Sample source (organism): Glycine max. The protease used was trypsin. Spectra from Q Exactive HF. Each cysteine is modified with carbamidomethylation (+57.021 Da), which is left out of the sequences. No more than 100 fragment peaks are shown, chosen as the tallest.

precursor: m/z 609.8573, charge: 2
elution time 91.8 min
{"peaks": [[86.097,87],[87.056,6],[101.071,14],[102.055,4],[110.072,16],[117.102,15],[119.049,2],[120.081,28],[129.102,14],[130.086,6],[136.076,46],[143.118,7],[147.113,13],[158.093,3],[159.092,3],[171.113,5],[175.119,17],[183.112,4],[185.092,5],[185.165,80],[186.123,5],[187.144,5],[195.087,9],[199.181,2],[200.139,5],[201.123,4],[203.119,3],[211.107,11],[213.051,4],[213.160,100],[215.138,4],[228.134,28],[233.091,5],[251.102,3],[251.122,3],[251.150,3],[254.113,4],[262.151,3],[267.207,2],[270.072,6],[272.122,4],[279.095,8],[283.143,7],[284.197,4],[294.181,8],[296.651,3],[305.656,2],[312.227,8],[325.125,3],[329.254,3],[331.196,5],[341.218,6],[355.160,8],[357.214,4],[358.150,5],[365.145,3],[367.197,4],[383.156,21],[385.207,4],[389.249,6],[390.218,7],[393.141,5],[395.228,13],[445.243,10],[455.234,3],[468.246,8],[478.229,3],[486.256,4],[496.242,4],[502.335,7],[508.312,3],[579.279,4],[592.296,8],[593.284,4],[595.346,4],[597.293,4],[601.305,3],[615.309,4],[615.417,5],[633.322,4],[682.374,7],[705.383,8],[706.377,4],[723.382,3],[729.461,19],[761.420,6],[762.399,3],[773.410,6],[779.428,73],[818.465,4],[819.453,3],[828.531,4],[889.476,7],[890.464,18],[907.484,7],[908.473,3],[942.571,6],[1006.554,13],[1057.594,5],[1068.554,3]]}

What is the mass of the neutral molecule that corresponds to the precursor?
With 1.00728 as the proton mass, (m/z − 1.00728) × 2 = 1217.700 Da.

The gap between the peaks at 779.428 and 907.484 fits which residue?
Taking the difference yields 128.056, in agreement with glutamine (Q), residue mass 128.059.

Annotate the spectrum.
y1 147.113
y2 294.181
y3 395.228
y4 508.312
y5 595.346
y6 682.374
y7 779.428
y7 2+ 390.218
y8 907.484
y9 1006.554
b2 213.160
b3 312.227
y1-H2O 129.102
y1-NH3 130.086
y7-H2O 761.420
y7-NH3 762.399
y8-H2O 889.476
y8-NH3 890.464
y8-H2O 2+ 445.243
a2 185.165
int(SL-H2O) 183.112
int(PS) 185.092
int(LT-CO) 187.144
int(VQ-CO) 200.139
int(SL) 201.123
int(LT) 215.138
int(VQ) 228.134
int(PSS-H2O) 254.113
int(PSS) 272.122
int(LVQ) 341.218
int(PSSL) 385.207
int(PSSLT) 486.256
int(PSSLTF) 633.322
immonium L/I 86.097
immonium Q 101.071
immonium F 120.081

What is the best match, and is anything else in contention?
VLVQPSSLTFK (confident, 99%)
Probably mixed in: YDNVNLITIR/2 at m/z 610.83, with y1 175.119, b2 279.095, y3 389.249, b3 393.141, y4 502.335, y5 615.417, y6 729.461, y7 828.531, y8 942.571, y9 1057.594